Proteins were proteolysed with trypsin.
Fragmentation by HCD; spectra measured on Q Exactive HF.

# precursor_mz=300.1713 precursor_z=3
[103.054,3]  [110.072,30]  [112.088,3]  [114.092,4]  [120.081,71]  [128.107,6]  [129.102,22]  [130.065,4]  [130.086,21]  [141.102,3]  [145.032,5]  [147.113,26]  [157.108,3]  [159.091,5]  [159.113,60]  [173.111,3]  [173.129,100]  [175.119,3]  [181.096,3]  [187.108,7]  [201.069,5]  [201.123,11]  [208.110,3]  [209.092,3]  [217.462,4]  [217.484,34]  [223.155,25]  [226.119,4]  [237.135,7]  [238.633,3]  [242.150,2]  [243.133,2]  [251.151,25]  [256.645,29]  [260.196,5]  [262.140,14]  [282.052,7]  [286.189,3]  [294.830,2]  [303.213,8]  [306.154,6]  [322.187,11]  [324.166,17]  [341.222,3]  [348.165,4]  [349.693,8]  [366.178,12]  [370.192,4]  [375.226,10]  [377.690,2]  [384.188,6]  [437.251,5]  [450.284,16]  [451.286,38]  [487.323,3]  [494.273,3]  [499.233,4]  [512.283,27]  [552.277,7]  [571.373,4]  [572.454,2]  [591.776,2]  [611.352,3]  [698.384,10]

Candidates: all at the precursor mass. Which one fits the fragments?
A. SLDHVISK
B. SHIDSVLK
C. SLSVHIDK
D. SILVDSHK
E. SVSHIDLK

Option C. Matching the b and y ions to the spectrum gives 5 for A, 2 for B, 9 for C, 4 for D and 4 for E.

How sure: very strong
Fragment ions: {"173.129": "a_2+", "110.072": "imm(H)", "256.645": "y_4++", "512.283": "y_4+", "147.113": "y_1+", "129.102": "y_1-H2O+", "130.086": "y_1-NH3+", "324.166": "int SVH", "262.140": "y_2+", "366.178": "int HID", "201.123": "b_2+", "698.384": "y_6+", "375.226": "y_3+", "349.693": "y_6++", "306.154": "int SVH-H2O", "437.251": "int LSVH", "494.273": "y_4-H2O+", "611.352": "y_5+"}